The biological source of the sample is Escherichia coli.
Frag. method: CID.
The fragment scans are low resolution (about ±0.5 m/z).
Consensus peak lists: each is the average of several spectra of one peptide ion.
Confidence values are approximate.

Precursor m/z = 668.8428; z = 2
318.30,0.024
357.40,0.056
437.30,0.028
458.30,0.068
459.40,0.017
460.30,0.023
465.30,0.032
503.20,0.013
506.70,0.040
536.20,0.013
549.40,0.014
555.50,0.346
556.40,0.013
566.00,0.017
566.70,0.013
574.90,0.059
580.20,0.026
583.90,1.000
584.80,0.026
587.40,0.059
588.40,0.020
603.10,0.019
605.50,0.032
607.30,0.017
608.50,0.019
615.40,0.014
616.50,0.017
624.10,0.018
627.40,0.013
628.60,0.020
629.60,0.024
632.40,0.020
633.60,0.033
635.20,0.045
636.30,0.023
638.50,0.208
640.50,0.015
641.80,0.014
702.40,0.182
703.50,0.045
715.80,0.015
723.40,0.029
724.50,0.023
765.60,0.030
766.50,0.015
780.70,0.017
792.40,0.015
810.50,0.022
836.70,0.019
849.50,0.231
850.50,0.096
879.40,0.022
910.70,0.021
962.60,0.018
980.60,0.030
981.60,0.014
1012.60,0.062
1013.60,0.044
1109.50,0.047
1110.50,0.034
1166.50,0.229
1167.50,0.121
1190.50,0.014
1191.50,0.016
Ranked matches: {"AVGPYFDETPLK": "very high"}
Modified residues: none
Molecular formula: C63H93N13O19
Theoretical neutral mass: 1335.6711 Da
Intensity explained: 74%
Source protein: Intermembrane phospholipid transporter YhdP (yhdP, P46474)
Organism: Escherichia coli
Order not fixed by the main ion series: P10-K12
Labelled peaks:
318.30,0.024 none
357.40,0.056 y3
437.30,0.028 none
458.30,0.068 y4
459.40,0.017 y4 isotope
460.30,0.023 a5
465.30,0.032 none
503.20,0.013 none
506.70,0.040 none
536.20,0.013 none
549.40,0.014 none
555.50,0.346 y9++
556.40,0.013 none
566.00,0.017 none
566.70,0.013 none
574.90,0.059 none
580.20,0.026 none
583.90,1.000 y10++
584.80,0.026 none
587.40,0.059 y5
588.40,0.020 y5 isotope
603.10,0.019 none
605.50,0.032 none
607.30,0.017 none
608.50,0.019 none
615.40,0.014 none
616.50,0.017 none
624.10,0.018 none
627.40,0.013 none
628.60,0.020 none
629.60,0.024 none
632.40,0.020 none
633.60,0.033 y11++
635.20,0.045 b6
636.30,0.023 b6 isotope
638.50,0.208 none
640.50,0.015 none
641.80,0.014 none
702.40,0.182 y6
703.50,0.045 y6 isotope
715.80,0.015 none
723.40,0.029 none
724.50,0.023 none
765.60,0.030 none
766.50,0.015 none
780.70,0.017 none
792.40,0.015 none
810.50,0.022 none
836.70,0.019 none
849.50,0.231 y7
850.50,0.096 y7 isotope
879.40,0.022 b8
910.70,0.021 none
962.60,0.018 none
980.60,0.030 b9
981.60,0.014 b9 isotope
1012.60,0.062 y8
1013.60,0.044 y8 isotope
1109.50,0.047 y9
1110.50,0.034 y9 isotope
1166.50,0.229 y10
1167.50,0.121 y10 isotope
1190.50,0.014 none
1191.50,0.016 none